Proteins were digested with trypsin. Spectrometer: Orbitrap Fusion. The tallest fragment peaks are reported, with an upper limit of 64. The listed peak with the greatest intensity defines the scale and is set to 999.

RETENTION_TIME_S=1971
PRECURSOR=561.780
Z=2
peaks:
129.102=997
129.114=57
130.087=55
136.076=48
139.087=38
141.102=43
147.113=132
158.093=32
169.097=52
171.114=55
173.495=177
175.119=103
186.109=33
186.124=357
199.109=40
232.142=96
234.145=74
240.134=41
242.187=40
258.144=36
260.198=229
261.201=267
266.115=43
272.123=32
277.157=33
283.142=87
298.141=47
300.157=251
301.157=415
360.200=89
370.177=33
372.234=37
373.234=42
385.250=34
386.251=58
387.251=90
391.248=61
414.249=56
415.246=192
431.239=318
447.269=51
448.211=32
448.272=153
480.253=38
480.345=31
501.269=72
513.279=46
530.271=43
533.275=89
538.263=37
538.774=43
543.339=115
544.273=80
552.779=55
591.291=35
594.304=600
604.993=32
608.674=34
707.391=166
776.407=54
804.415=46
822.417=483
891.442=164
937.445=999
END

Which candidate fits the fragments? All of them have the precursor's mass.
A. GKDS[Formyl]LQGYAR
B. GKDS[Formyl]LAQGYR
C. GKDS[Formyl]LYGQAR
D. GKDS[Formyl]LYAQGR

Choice D, GKDS[Formyl]LYAQGR. A count of matched b and y ions gives 7 for A, 7 for B, 8 for C and 10 for D.

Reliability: strong
Interpreted peaks:
  175.119 y1
  232.142 y2
  360.200 y3
  431.239 y4
  594.304 y5
  707.391 y6
  822.417 y7
  937.445 y8
  533.275 y9++
  186.124 b2
  301.157 b3
  158.093 y1-NH3
  804.415 y7-H2O
  169.097 b2-NH3
  283.142 b3-H2O
  552.779 precursor-H2O++
  277.157 internal LY
  129.114 R immonium
  136.076 Y immonium